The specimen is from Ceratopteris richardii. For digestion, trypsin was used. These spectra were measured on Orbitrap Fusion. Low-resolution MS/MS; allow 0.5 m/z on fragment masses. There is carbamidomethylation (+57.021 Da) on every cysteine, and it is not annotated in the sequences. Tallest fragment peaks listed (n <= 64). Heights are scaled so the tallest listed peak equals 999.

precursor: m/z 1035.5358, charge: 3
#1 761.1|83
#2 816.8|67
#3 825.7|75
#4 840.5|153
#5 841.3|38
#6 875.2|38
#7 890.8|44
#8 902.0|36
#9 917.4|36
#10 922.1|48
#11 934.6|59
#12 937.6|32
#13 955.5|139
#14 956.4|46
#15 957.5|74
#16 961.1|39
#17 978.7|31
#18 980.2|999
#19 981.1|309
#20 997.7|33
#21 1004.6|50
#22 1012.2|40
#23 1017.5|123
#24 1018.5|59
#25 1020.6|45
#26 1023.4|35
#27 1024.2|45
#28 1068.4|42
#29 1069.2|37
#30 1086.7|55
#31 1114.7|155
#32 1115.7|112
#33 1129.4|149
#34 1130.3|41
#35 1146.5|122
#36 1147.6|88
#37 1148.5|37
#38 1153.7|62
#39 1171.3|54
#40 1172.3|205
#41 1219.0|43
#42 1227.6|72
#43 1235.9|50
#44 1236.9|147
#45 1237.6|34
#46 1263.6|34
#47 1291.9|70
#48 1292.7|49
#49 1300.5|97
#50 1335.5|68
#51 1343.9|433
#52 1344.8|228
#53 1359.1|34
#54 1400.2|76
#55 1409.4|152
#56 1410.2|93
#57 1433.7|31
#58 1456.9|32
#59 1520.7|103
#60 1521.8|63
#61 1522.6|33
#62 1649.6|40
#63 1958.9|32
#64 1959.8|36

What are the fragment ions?
y7 (840.5), y8 +D (955.5), y9 +L (1068.4), y13 (1520.7), y13²⁺ (761.1), y15²⁺ +VE (875.2), y17 +PI (1958.9), y17²⁺ (980.2), y20²⁺ +GLV (1114.7), y23²⁺ +QEN (1300.5), y24²⁺ +S (1343.9), y25²⁺ +I (1400.2), b11 (1146.5), b9-NH3 (917.4), b11-NH3 (1129.4), y7 M+1 (841.3), y8 M+1 (956.4), b11-NH3 M+1 (1130.3), b11 M+1 (1147.6), y13 M+1 (1521.8), y17 M+1 (1959.8)

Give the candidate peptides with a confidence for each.
YAAISQENGLVPIVEPEILLDGEHNIDR (firm)

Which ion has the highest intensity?
Peak m/z 980.2 -> y17²⁺: the last 17 residues (PIVEPEILLDGEHNIDR), charge 2+.

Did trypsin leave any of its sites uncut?
The peptide contains none.

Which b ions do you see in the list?
b11.